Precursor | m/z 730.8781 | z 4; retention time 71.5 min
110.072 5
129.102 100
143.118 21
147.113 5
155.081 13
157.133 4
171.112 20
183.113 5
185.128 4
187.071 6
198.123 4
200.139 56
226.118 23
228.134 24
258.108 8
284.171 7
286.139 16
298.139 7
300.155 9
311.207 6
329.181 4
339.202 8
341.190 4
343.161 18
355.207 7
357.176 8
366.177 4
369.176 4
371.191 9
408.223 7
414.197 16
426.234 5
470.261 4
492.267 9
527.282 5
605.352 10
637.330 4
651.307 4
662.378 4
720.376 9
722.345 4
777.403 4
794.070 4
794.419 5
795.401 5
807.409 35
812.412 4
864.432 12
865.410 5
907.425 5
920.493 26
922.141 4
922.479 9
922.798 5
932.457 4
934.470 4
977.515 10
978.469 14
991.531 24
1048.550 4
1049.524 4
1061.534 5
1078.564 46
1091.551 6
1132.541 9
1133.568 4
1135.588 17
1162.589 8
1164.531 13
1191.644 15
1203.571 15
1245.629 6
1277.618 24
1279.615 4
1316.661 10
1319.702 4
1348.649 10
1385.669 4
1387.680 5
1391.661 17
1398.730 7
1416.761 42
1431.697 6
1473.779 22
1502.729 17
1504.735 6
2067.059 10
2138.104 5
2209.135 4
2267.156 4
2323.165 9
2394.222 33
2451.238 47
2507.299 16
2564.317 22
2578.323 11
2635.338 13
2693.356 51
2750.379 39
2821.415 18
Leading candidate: VAD(+57.02)ALANAAGHLDDLPGALSALSDLHAHK
Confidence in the match: outside chance
Next best: VADALANAAGH(+57.02)LDDLPGALSALSDLHAHK [outside chance]; (+57.02)-VADALANAAGHLDDLPGALSALSDLHAHK [outside chance]; VADALANAAGHLD(+57.02)DLPGALSALSDLHAHK [outside chance]
These differ only in where the modification sits.
Neutral mass: 2919.483 Da
Explained peaks (top candidate): {"129.10": "y1-H2O", "1078.56": "y10", "1416.76": "y14", "2750.38": "y27", "807.41": "y7", "2394.22": "y24", "920.49": "y8", "991.53": "y9", "226.12": "PGA internal", "143.12": "a2", "171.11": "b2", "343.16": "b3", "2821.42": "y28", "1391.66": "b14", "414.20": "b4", "2507.30": "y25", "1191.64": "y11", "155.08": "PG internal", "2578.32": "y26", "2067.06": "y20", "605.35": "y5", "2323.17": "y23", "492.27": "y4", "720.38": "y6", "339.20": "LPGA internal", "357.18": "D(+57.02)AL internal", "355.21": "y3", "284.17": "y2", "1504.74": "b15", "1245.63": "y25-NH3^2+", "147.11": "y1", "426.23": "PGALS internal", "1061.53": "y10-NH3", "1387.68": "b28^2+", "110.07": "imm(H)", "2138.10": "y21", "527.28": "b5", "1319.70": "y13", "1048.55": "b22-H2O^2+", "366.18": "HLD internal", "185.13": "AL internal", "2209.14": "y22", "157.13": "AL-CO internal", "329.18": "GALS internal"}

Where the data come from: Organism of origin: Mus musculus. The study characterises the proteins secreted by mouse placental endocrine (junctional zone) trophoblasts to build a placental secretome map and find candidate biomarkers of pregnancy complications. Conditioned media and cells of primary trophoblast cultures, FACS-sorted endocrine trophoblasts, and plasma from pregnant and non-pregnant mice were analysed by LC-MS/MS. The digest was prepared with trypsin. What were the spectra measured on? Q Exactive.